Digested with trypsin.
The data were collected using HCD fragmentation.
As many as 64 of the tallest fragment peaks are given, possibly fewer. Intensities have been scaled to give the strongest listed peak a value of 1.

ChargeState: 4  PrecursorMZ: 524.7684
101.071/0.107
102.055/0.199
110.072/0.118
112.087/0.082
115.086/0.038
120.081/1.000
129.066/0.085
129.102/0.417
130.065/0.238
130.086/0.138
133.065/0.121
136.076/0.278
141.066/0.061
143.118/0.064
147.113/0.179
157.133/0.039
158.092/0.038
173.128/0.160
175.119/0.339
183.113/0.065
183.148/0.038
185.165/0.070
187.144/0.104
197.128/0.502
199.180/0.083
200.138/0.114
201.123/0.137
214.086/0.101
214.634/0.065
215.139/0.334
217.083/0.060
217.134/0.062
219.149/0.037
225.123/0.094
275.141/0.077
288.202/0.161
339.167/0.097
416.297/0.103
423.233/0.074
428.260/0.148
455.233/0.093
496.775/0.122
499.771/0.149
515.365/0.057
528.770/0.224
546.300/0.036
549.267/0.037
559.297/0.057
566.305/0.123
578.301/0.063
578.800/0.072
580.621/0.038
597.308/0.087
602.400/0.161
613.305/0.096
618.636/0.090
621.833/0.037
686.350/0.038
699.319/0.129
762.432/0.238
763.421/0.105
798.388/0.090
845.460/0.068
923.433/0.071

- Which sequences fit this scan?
  ELNARPMEVFM(ox)C(cam)SVLKR
Posterior probability: 0.99
Competing matches: none in contention

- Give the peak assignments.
  102.055 -> a1, 112.087 -> imm(R-NH3), 120.081 -> imm(F), 158.092 -> y1-NH3, 175.119 -> y1, 200.138 -> y3-NH3^2, 215.139 -> a2, 225.123 -> b2-H2O, 339.167 -> b3-H2O, 416.297 -> y3, 423.233 -> y7-CH4SO^2, 455.233 -> y7^2, 515.365 -> y4, 528.770 -> y8^2, 546.300 -> y9-CH4SO^2, 566.305 -> b5-H2O, 578.301 -> y9^2, 578.800 -> y9^2 M+1, 580.621 -> y14^3, 602.400 -> y5, 618.636 -> y15^3, 762.432 -> y6, 845.460 -> y7-CH4SO, 923.433 -> b8-H2O

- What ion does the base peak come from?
  m/z 120.081: imm(F), the immonium ion of phenylalanine.

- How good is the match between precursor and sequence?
  The m/z should be 524.7667 in theory, so the error is +3.2 ppm.